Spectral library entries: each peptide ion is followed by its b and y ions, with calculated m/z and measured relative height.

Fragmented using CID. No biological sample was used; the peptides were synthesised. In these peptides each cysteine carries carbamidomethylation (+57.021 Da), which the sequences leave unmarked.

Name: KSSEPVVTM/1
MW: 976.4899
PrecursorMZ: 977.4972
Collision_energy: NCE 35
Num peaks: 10
350.174 20 y3
432.209 110 b4
529.262 20 b5
546.296 450 y5
628.330 260 b6
675.338 20 y6
727.398 999 b7
762.370 20 y7
828.446 490 b8
849.402 30 y8

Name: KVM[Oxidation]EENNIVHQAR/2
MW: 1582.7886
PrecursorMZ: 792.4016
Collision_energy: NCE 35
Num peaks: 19
374.215 250 y3
476.260 62 y8 2+
504.249 125 b4
511.274 749 y4
605.798 62 b10 2+
610.342 624 y5
669.827 62 b11 2+
678.820 312 y11 2+
723.426 187 y6
728.354 999 y12 2+
747.334 125 b6
837.469 187 y7
951.512 312 y8
974.461 187 b8
1073.530 250 b9
1080.554 375 y9
1209.597 187 y10
1210.589 187 b10
1409.684 125 b12

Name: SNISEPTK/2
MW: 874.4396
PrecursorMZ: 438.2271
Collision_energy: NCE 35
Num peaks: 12
147.113 40 y1
202.082 599 b2
315.166 320 b3
337.690 70 y6 2+
345.213 150 y3
394.711 60 y7 2+
402.198 70 b4
474.256 210 y4
531.241 30 b5
561.288 999 y5
674.372 679 y6
729.341 30 b7

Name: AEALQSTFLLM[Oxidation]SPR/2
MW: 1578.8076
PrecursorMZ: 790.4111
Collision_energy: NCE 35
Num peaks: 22
272.172 220 y2
359.204 529 y3
385.208 130 b4
506.239 639 y4
513.267 190 b5
598.311 70 y10 2+
600.299 100 b6
619.323 799 y5
690.371 100 y12 2+
701.346 130 b7
732.407 579 y6
754.893 40 y13 2+
848.415 190 b8
879.476 589 y7
961.499 340 b9
980.523 430 y8
1067.555 999 y9
1074.583 350 b10
1195.614 500 y10
1221.618 639 b11
1308.698 220 y11
1379.735 20 y12

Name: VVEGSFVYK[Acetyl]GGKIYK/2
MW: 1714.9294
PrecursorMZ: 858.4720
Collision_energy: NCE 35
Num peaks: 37
310.176 250 y2
328.187 60 b3
385.208 70 b4
418.255 10 y7 2+
423.260 150 y3
472.240 70 b5
526.277 60 b9 2+
549.321 30 y9 2+
551.355 110 y4
554.787 70 b10 2+
583.298 70 b11 2+
608.377 270 y5
619.309 150 b6
622.856 70 y10 2+
647.346 60 b12 2+
665.398 649 y6
666.372 330 y11 2+
694.882 609 y12 2+
703.888 10 b13 2+
718.377 160 b7
759.404 999 y13 2+
785.419 100 b14 2+
808.938 280 y14 2+
835.504 549 y7
881.440 50 b8
998.567 819 y8
1051.546 120 b9
1097.635 490 y9
1108.567 80 b10
1165.589 30 b11
1244.704 230 y10
1293.684 120 b12
1331.736 100 y11
1388.757 240 y12
1406.768 300 b13
1517.800 130 y13
1569.831 190 b14